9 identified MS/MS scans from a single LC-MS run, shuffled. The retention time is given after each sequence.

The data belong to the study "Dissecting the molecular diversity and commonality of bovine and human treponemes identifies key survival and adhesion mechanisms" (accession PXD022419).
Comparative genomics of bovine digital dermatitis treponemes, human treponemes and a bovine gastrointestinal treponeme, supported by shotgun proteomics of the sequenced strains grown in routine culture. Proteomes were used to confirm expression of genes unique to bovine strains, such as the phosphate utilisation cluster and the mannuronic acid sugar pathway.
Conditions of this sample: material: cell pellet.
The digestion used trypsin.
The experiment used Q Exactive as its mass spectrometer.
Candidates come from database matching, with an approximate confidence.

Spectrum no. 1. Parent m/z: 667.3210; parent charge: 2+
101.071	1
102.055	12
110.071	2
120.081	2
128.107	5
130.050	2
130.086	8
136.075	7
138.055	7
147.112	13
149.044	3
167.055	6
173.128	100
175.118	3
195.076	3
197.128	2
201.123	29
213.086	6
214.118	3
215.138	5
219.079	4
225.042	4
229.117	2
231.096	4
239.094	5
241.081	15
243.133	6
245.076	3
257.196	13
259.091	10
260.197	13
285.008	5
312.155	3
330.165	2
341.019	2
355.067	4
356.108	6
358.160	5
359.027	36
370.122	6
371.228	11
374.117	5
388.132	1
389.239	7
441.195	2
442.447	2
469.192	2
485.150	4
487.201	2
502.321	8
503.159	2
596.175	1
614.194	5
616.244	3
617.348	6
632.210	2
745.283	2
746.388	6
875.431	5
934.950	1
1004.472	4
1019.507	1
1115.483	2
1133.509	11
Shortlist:
#1 SLEEEEDIELK | very high
Peak identities:
- E immonium, 102.055
- y1-NH3+, 130.086
- y1+, 147.112
- a2+, 173.128
- b2+, 201.123
- internal LE-CO, 215.138
- internal DI, 229.117
- internal EE-CO, 231.096
- internal EE-H2O, 241.081
- internal LE, 243.133
- internal ED, 245.076
- internal EE, 259.091
- y2+, 260.197
- b3-H2O+, 312.155
- b3+, 330.165
- internal EED-H2O, 356.108
- internal EDI, 358.160
- internal EEE-H2O, 370.122
- y3-H2O+, 371.228
- internal EED, 374.117
- internal EEE, 388.132
- y3+, 389.239
- b4-H2O+, 441.195
- internal EEDI, 487.201
- y4+, 502.321
- internal EEED, 503.159
- y5+, 617.348
- y6+, 746.388
- y7+, 875.431
- y8+, 1004.472
- y9+, 1133.509
RT (min): 46.8

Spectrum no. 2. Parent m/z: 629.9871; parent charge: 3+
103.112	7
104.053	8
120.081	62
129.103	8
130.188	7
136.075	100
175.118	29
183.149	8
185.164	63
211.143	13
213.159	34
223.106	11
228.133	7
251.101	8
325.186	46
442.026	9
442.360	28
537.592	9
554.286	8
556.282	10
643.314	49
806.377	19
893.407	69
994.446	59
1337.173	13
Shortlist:
#1 VIEDPLNITSYSYAFR | very high
Peak identities:
- F immonium, 120.081
- Y immonium, 136.075
- y1+, 175.118
- internal PL-CO, 183.149
- a2+, 185.164
- internal PL, 211.143
- b2+, 213.159
- internal SY-CO, 223.106
- internal LN, 228.133
- internal SY, 251.101
- internal PLN, 325.186
- b5+, 554.286
- y4+, 556.282
- y5+, 643.314
- y6+, 806.377
- y7+, 893.407
- y8+, 994.446
RT (min): 73.2

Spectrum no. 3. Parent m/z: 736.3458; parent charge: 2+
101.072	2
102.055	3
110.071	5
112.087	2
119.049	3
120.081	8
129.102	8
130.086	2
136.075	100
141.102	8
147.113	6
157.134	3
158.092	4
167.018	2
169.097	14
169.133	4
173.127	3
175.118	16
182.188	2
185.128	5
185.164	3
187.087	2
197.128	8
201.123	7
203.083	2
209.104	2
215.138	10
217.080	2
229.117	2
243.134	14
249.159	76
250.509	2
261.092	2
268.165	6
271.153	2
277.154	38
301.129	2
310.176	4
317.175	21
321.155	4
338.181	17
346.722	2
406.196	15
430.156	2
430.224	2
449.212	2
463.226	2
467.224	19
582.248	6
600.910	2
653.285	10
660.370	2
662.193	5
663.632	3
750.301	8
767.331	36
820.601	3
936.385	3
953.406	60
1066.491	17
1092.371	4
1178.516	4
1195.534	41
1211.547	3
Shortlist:
#1 YLELWNADEYR | very high
Peak identities:
- E immonium, 102.055
- R-NH3 immonium, 112.087
- Y immonium, 136.075
- y1-NH3+, 158.092
- y1+, 175.118
- internal LE-CO, 215.138
- internal LE, 243.134
- a2+, 249.159
- b2+, 277.154
- internal WN, 301.129
- y2-NH3+, 321.155
- y2+, 338.181
- b3+, 406.196
- internal NADE, 430.156
- y3-H2O+, 449.212
- y3+, 467.224
- y4+, 582.248
- y5+, 653.285
- y6-NH3+, 750.301
- y6+, 767.331
- y7-NH3+, 936.385
- y7+, 953.406
- y8+, 1066.491
- y9-NH3+, 1178.516
- y9+, 1195.534
RT (min): 63.6

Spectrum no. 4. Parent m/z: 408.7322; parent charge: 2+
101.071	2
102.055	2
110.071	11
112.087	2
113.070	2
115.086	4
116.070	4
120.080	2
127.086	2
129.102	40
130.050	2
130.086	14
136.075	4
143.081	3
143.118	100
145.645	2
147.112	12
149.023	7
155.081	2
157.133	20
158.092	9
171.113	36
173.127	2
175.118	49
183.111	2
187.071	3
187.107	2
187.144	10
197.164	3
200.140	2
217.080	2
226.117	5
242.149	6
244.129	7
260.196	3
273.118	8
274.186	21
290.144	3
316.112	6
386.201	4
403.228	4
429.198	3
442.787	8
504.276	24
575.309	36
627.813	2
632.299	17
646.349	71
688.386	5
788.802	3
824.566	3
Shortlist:
#1 AVAATIDR | very high
Peak identities:
- R-NH3 immonium, 112.087
- internal AA-CO, 115.086
- internal AA, 143.081
- a2+, 143.118
- y1-NH3+, 158.092
- b2+, 171.113
- y1+, 175.118
- b3+, 242.149
- y4-NH3++, 244.129
- y2-NH3+, 273.118
- y2+, 290.144
- y3-NH3+, 386.201
- y3+, 403.228
- y4+, 504.276
- y5+, 575.309
- y6+, 646.349
RT (min): 26.0

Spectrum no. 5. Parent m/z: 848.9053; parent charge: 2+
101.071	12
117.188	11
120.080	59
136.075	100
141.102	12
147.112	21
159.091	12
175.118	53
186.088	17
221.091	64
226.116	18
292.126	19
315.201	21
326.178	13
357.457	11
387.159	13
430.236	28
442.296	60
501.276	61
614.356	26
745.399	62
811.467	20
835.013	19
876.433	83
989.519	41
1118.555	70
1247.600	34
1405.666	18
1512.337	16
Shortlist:
#1 YGAGTEEIMMIASPAR | very high
Peak identities:
- Y immonium, 136.075
- y1+, 175.118
- b2+, 221.091
- b3+, 292.126
- y3-NH3+, 326.178
- y4+, 430.236
- y5+, 501.276
- y6+, 614.356
- y7+, 745.399
- y8+, 876.433
- y9+, 989.519
- y10+, 1118.555
- y11+, 1247.600
- y13+, 1405.666
RT (min): 60.3

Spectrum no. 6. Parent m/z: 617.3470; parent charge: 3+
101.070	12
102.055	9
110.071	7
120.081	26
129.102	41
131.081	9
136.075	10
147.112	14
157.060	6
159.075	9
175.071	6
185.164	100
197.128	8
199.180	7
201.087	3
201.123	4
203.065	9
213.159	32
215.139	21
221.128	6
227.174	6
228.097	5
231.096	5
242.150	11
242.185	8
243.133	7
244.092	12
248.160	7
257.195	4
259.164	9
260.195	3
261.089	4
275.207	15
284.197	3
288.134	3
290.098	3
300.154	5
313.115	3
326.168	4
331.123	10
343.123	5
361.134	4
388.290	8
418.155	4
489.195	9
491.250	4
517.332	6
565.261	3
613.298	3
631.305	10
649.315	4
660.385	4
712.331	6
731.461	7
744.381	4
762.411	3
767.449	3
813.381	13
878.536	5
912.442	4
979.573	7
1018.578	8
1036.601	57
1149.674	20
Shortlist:
#1 VIASSDQLGTFITEIKK | very high
Peak identities:
- Q immonium, 101.070
- E immonium, 102.055
- F immonium, 120.081
- y1-H2O+, 129.102
- internal AS-CO, 131.081
- y1+, 147.112
- internal SS-H2O, 157.060
- internal AS, 159.075
- internal SS, 175.071
- a2+, 185.164
- internal IT-H2O, 197.128
- internal SD, 203.065
- b2+, 213.159
- internal IT, 215.139
- internal TE, 231.096
- internal QL, 242.150
- internal IK, 242.185
- internal EI, 243.133
- internal DQ, 244.092
- y2-H2O+, 257.195
- y2+, 275.207
- b3+, 284.197
- internal SSD, 290.098
- internal SDQ-H2O, 313.115
- internal SDQ, 331.123
- internal ASSD, 361.134
- y3+, 388.290
- internal SSDQ, 418.155
- internal FITE, 491.250
- y4+, 517.332
- y6+, 731.461
- y7+, 878.536
- y8+, 979.573
- y9-H2O+, 1018.578
- y9+, 1036.601
- y10+, 1149.674
RT (min): 60.3

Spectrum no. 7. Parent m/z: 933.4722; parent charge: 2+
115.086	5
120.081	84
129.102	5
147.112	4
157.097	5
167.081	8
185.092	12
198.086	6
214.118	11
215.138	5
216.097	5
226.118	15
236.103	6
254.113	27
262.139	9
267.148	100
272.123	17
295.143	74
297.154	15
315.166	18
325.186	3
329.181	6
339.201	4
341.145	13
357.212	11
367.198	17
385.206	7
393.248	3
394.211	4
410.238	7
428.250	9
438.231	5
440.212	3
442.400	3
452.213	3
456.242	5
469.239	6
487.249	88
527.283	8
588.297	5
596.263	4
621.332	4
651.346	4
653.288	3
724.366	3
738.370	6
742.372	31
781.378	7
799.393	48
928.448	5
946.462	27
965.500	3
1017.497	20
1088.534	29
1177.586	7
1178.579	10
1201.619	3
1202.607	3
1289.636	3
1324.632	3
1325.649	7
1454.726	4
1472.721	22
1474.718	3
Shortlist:
#1 FFVPSSIAAFGPGTPQDK | very high
Peak identities:
- F immonium, 120.081
- y1-H2O+, 129.102
- y1+, 147.112
- internal PS-CO, 157.097
- internal PS-H2O, 167.081
- internal PS, 185.092
- internal PQ, 226.118
- internal PSS-H2O, 254.113
- y2+, 262.139
- a2+, 267.148
- internal PSS, 272.123
- b2+, 295.143
- internal PQD, 341.145
- internal PSSI, 385.206
- b3+, 394.211
- internal PSSIA, 456.242
- y4-H2O+, 469.239
- y4+, 487.249
- internal PSSIAA, 527.283
- y5+, 588.297
- internal PGTPQD, 596.263
- y7-H2O+, 724.366
- y7+, 742.372
- y8-H2O+, 781.378
- y8+, 799.393
- y9-H2O+, 928.448
- y9+, 946.462
- y10+, 1017.497
- y11+, 1088.534
- y12+, 1201.619
- y15-H2O+, 1454.726
- y15+, 1472.721
Apparently also in the isolation window: VNTLIFPDLNSGNIGYK, 2+, precursor 932.99. Ions: b2+ 214.118, b3+ 315.166, y3+ 367.198, b4+ 428.250, y6+ 651.346, y9+ 965.500, y11+ 1177.586
RT (min): 68.5

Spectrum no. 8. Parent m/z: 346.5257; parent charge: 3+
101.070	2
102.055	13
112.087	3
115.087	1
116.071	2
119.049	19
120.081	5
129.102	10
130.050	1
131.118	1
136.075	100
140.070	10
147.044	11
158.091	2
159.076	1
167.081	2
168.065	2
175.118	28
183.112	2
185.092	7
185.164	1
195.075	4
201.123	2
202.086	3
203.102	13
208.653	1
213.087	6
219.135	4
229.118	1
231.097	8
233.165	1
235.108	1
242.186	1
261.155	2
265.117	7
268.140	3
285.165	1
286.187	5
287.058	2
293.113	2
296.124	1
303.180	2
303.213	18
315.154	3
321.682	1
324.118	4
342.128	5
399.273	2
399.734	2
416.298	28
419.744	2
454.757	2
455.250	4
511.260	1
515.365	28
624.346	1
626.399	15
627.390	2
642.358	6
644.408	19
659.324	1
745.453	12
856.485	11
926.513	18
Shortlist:
#1 YETEVIKR | very high
Peak identities:
- E immonium, 102.055
- R-NH3 immonium, 112.087
- Y immonium, 136.075
- y1-NH3+, 158.091
- y1+, 175.118
- internal EV-CO, 201.123
- internal ET-CO, 203.102
- y3++, 208.653
- internal ET-H2O, 213.087
- internal EV, 229.118
- internal ET, 231.097
- internal IK, 242.186
- a2+, 265.117
- y2-NH3+, 286.187
- b2+, 293.113
- y2+, 303.213
- y3-NH3+, 399.273
- y3+, 416.298
- y4+, 515.365
- y5-H2O+, 626.399
- y5+, 644.408
- y6+, 745.453
- y7-H2O+, 856.485
RT (min): 26.3

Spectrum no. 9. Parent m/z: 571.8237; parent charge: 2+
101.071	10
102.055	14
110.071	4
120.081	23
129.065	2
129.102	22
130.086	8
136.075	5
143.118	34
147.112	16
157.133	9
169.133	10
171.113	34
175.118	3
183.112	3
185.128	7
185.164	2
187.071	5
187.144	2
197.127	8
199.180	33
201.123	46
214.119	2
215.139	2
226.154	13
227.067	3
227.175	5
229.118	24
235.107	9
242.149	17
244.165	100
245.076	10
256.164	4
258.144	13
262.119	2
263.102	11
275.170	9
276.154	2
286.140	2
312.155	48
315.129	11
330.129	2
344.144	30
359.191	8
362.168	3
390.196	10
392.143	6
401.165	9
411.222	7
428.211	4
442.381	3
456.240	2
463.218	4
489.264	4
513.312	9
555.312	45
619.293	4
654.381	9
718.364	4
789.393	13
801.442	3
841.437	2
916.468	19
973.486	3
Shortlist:
#1 LLGEQLVDQK | very high
Peak identities:
- Q immonium, 101.071
- E immonium, 102.055
- y1-H2O+, 129.102
- y1-NH3+, 130.086
- y1+, 147.112
- a2+, 199.180
- b2+, 227.175
- y2-NH3+, 258.144
- y2+, 275.170
- y3+, 390.196
- y4+, 489.264
- b6+, 654.381
- y7-H2O+, 841.437
- y8+, 916.468
Apparently also in the isolation window: VEDFVPVDPK, 2+, precursor 572.80. Ions: b2+ 229.118, y2+ 244.165, b3+ 344.144, y3+ 359.191, y5+ 555.312, y7+ 801.442
RT (min): 47.1